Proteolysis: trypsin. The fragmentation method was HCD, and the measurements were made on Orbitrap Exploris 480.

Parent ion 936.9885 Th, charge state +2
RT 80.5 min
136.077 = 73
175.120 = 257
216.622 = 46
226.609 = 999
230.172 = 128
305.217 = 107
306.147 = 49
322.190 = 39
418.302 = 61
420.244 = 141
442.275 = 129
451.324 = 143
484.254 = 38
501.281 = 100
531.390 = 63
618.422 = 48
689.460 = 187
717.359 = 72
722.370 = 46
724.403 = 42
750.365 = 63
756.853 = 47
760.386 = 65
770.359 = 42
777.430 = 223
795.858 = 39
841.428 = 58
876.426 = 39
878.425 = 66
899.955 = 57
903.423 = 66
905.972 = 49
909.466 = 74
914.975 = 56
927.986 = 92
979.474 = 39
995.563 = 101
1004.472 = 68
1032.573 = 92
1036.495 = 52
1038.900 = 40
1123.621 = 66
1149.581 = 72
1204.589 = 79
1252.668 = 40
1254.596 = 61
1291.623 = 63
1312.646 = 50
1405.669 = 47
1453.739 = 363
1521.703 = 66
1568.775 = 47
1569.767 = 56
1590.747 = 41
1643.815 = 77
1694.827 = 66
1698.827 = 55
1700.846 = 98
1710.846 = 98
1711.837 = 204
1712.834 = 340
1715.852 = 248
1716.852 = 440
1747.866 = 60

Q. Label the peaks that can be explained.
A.
- y1 +R, 175.120
- y6, 724.403
- y9 +TGL, 995.563
- y10 +Q, 1123.621
- y11 +E, 1252.668
- y13 +SN, 1453.739
- b1 +[+304.2071]-D, 420.244
- b4 +SNE, 750.365
- b5 +Q, 878.425
- b6 +T, 979.474
- b7 +G, 1036.495
- b8 +L, 1149.581
- b9 +Y, 1312.646
- a4, 722.370
- parent-H2O²⁺, 927.986
- immonium Y, 136.077
- cleaved tag, 305.217

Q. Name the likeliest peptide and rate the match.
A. [+304.2071]-DSNEQTGLYSLSVR (99%)

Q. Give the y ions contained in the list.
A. y1, y6, y9, y10, y11 and y13.

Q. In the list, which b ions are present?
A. b1, b4, b5, b6, b7, b8 and b9.

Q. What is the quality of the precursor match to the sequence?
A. Since the calculated m/z is 936.9848, the error works out to +4.0 ppm.